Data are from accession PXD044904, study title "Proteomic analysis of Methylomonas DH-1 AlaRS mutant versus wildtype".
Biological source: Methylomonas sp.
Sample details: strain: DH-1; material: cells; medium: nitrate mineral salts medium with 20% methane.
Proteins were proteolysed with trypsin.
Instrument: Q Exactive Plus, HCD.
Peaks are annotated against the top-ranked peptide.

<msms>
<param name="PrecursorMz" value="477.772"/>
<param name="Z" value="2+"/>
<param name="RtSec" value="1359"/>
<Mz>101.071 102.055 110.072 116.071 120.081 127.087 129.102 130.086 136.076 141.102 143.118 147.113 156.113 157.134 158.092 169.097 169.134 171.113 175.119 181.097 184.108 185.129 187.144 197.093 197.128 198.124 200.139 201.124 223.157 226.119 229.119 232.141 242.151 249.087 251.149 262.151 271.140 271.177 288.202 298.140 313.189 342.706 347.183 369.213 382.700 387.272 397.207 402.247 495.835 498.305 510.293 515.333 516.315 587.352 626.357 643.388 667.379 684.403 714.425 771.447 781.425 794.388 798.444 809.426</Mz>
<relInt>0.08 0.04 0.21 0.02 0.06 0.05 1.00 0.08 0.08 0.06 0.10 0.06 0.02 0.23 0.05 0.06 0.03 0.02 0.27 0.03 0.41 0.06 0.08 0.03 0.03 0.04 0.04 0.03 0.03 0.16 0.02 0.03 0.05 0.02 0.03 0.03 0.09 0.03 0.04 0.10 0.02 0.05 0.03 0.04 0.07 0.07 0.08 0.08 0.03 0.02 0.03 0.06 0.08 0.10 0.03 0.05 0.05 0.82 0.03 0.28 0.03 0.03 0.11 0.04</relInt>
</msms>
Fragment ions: 175.119 = y1 +R, 288.202 = y2 +L, 387.272 = y3 +V, 516.315 = y4 +E, 587.352 = y5 +A, 684.403 = y6 +P, 342.706 = y6^2+, 798.444 = y7 +N, 271.140 = b2 +[Carbamidomethyl]-VN, 158.092 = y1-NH3, 271.177 = y2-NH3, 498.305 = y4-H2O, 667.379 = y6-NH3, 781.425 = y7-NH3, 129.102 = a1, 141.102 = int PA-CO, 169.097 = int PA, 201.124 = int EV-CO, 229.119 = int EV, 298.140 = int PAE, 397.207 = int PAEV, 510.293 = int PAEVL, 102.055 = imm. E
Assignment: [Carbamidomethyl]-VNPAEVLR
P(correct): 90%
PTMs: carbamidomethylation on the N-terminus
Molecular formula: C41H71N13O13
Monoisotopic mass: 953.5294 Da
Intensity explained: 53%
Backbone bonds with an ion: 7 of 7
Neutral mass: 953.529 Da